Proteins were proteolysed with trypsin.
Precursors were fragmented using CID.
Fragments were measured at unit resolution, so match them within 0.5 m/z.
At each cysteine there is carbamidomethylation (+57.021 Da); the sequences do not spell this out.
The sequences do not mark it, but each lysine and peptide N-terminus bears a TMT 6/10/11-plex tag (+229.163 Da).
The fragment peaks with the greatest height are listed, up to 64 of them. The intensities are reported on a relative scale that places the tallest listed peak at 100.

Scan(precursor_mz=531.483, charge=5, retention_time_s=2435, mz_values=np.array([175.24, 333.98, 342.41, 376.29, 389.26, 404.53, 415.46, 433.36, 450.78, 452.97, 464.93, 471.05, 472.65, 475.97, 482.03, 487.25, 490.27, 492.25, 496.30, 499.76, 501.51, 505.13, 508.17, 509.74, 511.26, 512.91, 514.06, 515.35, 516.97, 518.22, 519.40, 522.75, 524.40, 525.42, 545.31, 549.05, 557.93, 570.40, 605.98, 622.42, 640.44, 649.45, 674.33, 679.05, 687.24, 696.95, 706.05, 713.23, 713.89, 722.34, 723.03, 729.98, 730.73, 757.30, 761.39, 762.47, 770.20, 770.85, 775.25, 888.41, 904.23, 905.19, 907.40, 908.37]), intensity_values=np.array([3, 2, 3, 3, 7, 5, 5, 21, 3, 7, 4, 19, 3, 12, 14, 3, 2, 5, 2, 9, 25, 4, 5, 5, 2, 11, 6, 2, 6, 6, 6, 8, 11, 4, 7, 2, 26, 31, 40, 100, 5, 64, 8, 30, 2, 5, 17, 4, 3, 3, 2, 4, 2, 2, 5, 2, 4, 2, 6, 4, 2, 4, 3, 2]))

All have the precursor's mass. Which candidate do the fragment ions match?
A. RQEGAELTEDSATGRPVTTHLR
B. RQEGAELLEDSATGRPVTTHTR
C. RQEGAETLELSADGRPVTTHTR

Candidate C: RQEGAETLELSADGRPVTTHTR. The b and y ions that match come to 11 for A, 8 for B and 19 for C.

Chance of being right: 99%
Assigned peaks:
175.24  y1
433.36  y12^3
471.05  y13^3
501.51  b7^2
512.91  y9^2
557.93  b8^2
570.40  y10^2
605.98  y11^2
622.42  b9^2
649.45  y12^2
679.05  b10^2
706.05  y13^2
722.34  b11^2